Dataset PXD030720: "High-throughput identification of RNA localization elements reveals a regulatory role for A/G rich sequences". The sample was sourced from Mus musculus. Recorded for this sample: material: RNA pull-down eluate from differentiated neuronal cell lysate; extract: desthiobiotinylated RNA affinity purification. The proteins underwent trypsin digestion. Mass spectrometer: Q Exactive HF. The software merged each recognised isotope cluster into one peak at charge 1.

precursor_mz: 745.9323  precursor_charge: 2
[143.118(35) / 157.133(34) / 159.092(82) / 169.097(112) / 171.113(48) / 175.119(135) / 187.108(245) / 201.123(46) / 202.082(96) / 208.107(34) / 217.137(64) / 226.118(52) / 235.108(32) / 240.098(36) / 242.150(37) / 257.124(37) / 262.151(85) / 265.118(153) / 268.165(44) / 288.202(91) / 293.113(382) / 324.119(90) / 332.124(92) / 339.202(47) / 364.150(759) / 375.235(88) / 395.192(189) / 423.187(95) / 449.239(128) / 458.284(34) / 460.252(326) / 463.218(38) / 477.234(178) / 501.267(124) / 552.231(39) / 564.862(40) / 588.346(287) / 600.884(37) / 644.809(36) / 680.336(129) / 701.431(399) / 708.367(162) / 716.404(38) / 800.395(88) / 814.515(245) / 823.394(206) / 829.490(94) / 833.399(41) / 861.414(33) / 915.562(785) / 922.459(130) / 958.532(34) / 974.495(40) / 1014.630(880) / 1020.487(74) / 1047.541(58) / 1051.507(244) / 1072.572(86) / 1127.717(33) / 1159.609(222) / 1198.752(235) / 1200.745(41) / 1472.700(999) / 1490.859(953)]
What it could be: {"YEAIVTILKPSTR": "99%"}
Modifications: none | Mass error: -0.3 ppm | From protein: tRNA (adenine(58)-N(1))-methyltransferase non-catalytic subunit TRM6 (Trmt6, Q8CE96) | Measured neutral mass: 1489.850 Da | Order not shown by the fragments: Y1-E2, P10-T12
Peaks accounted for: 175.119 (y1+), 201.123 (int(VT)), 265.118 (a2+), 293.113 (b2+), 364.150 (b3+), 449.239 (a4+), 458.284 (y8++), 460.252 (y4+), 477.234 (b4+), 588.346 (y5+), 701.431 (y6+), 814.515 (y7+), 915.562 (y8+), 1014.630 (y9+), 1127.717 (y10+), 1198.752 (y11+), 1490.859 (p+)